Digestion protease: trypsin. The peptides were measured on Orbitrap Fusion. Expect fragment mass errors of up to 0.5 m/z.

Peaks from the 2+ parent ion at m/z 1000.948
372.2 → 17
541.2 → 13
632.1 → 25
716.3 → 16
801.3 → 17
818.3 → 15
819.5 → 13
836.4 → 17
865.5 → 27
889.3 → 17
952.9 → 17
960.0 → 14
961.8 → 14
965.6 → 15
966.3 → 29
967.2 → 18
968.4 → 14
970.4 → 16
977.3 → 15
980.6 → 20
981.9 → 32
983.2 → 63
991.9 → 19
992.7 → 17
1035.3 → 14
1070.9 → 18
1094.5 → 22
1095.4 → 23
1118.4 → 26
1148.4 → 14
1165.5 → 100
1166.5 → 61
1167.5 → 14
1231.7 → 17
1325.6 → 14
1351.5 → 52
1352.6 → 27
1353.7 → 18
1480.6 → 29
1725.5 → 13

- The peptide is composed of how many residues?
  Peptide length = 17 residues.

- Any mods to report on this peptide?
  Yes, namely oxidation on M2.

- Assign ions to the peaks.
  y7 = 865.5, y8 = 966.3, y9 = 1094.5, y10 = 1165.5, y12 = 1351.5, y13 = 1480.6, b7 = 836.4, b9 = 1035.3, b15 = 1725.5, y10-17 = 1148.4, b3-18 = 372.2, b5-18 = 632.1, b7-18 = 818.3, b8-18 = 889.3, b10-18 = 1118.4, prec-18^2 = 991.9, y8+i = 967.2, y10+i = 1166.5

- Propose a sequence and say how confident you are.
  EM(+15.99)IMESVAQTSEELMEK
Conf.: 85%
Also possible: EMIM(+15.99)ESVAQTSEELMEK [15%]
The doubt is over which residue is modified.

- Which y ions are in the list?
  y7, y8, y9, y10, y12 and y13.

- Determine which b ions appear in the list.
  b7, b9 and b15.

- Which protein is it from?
  Elongation factor G (fusA, A0AAC9QUZ2), residues 208 to 224; the same sequence is also encoded elsewhere (other genes: 1).

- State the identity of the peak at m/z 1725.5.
  It is b15 at m/z 1725.5: the first 15 residues (EMIMESVAQTSEELM), charge 1+.